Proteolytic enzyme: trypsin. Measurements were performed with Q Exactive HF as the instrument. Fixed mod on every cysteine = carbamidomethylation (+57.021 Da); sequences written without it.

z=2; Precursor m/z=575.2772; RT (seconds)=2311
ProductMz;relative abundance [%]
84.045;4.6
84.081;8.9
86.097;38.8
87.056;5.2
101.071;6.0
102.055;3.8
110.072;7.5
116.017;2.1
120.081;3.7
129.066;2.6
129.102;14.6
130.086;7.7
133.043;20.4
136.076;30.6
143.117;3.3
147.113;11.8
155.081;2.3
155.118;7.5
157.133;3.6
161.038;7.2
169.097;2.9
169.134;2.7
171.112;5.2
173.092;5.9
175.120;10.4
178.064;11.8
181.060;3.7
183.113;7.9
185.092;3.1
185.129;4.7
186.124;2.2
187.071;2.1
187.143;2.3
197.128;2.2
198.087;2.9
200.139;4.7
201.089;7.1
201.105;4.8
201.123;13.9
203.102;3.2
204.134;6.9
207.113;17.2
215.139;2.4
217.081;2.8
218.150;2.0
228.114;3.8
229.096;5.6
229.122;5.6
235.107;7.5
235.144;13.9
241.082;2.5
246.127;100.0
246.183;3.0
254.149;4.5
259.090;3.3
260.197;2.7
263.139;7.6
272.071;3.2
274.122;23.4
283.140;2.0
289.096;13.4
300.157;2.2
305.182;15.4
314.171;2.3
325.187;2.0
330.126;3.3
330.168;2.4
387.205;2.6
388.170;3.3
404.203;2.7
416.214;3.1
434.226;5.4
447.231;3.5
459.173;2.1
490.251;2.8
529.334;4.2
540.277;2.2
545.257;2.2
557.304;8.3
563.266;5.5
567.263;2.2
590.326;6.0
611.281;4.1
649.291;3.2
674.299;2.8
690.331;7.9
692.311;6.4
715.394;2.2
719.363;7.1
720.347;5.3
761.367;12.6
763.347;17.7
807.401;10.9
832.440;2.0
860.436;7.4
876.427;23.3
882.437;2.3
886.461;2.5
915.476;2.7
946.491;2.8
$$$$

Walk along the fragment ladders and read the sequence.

The neutral mass of the precursor (m/z 575.2772, 2+) is 1148.540 Da.

The y-ion series, read from the C-terminus, with a start of 19.018 (water plus a proton):
y1 147.113: +128.095 = K
y2 204.134: +57.021 = G
y3 305.182: +101.048 = T
y4 434.226: +129.044 = E
y5 563.266: +129.040 = E
y6 692.311: +129.045 = E
y7 763.347: +71.036 = A
y8 876.427: +113.080 = L/I
End of the y ladder to MH+: 273.12 = tentatively C(+57.02) + L/I, or S + W, order unknown

From the N-terminus, the b series, with one proton (1.007) as its origin:
b2 274.122: +273.115 = tentatively C(+57.02) + L/I, or S + W, order unknown
b3 387.205: +113.083 = L/I

Combined: (273.115 Da)LAEEETGK. These steps give only the mass of each gap. L stands for leucine or isoleucine, which have the same mass.

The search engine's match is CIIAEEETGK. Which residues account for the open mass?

273.115 Da is C(+57.02)I, whose residues add up to 273.115.
The whole peptide comes to 1148.538 Da, against 1148.540 measured.

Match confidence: 99%
Ions assigned: 84.045 [immonium E-H2O]; 84.081 [immonium K-NH3]; 86.097 [immonium L/I]; 102.055 [immonium E]; 129.102 [y1-H2O]; 130.086 [y1-NH3]; 133.043 [a1]; 147.113 [y1]; 186.124 [y2-H2O]; 204.134 [y2]; 246.127 [a2]; 274.122 [b2]; 305.182 [y3]; 314.171 [IAE internal]; 330.126 [AEE internal]; 387.205 [b3]; 416.214 [y4-H2O]; 434.226 [y4]; 459.173 [AEEE internal]; 545.257 [y5-H2O]; 563.266 [y5]; 674.299 [y6-H2O]; 692.311 [y6]; 763.347 [y7]; 876.427 [y8]